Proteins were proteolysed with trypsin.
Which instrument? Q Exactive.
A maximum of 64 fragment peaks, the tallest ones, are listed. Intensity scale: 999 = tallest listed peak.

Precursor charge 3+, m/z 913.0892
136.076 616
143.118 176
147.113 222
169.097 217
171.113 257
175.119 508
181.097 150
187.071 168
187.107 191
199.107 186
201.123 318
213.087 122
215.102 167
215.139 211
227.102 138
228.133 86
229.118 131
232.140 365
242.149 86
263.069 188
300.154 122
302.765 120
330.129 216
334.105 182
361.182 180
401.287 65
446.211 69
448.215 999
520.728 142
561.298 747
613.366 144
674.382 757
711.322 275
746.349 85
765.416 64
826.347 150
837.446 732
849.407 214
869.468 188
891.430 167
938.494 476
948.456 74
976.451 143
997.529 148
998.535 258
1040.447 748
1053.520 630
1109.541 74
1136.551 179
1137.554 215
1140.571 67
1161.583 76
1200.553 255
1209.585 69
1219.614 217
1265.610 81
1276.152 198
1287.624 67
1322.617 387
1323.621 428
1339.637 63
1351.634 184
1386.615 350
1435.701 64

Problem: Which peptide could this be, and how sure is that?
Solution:
1. VDDPYRFM[+15.9949]PTLGEM[+15.9949]DTYLISEGR (confidence 99%)

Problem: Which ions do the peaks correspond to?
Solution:
  136.076 imm(Y)
  143.118 int. LG-CO
  171.113 int. LG
  175.119 y1
  181.097 y3 2+
  187.071 int. GE
  187.107 a2
  199.107 int. PT
  201.123 int. IS
  213.087 int. DP
  215.102 b2
  215.139 int. TL
  232.140 y2
  263.069 int. M[+15.9949]D
  300.154 int. LGE
  330.129 b3
  334.105 int. GEM[+15.9949]
  361.182 y3
  448.215 y4
  520.728 b8 2+
  561.298 y5
  674.382 y6
  746.349 b6
  837.446 y7
  849.407 y15 2+
  938.494 y8
  976.451 b8-CH4SO
  1040.447 b8
  1053.520 y9
  1136.551 y10-CH4SO
  1137.554 y10-CH4SO M+1
  1200.553 y10
  1322.617 y12-CH4SO
  1323.621 y12-CH4SO M+1
  1351.634 b11
  1386.615 y12
  1435.701 y13-CH4SO

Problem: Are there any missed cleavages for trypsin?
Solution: 1 found, after R6.

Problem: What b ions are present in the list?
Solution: b2, b3, b6, b8 and b11.

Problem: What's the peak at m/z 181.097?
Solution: That peak, m/z 181.097, is y3 2+: the last 3 residues (EGR), charge 2+.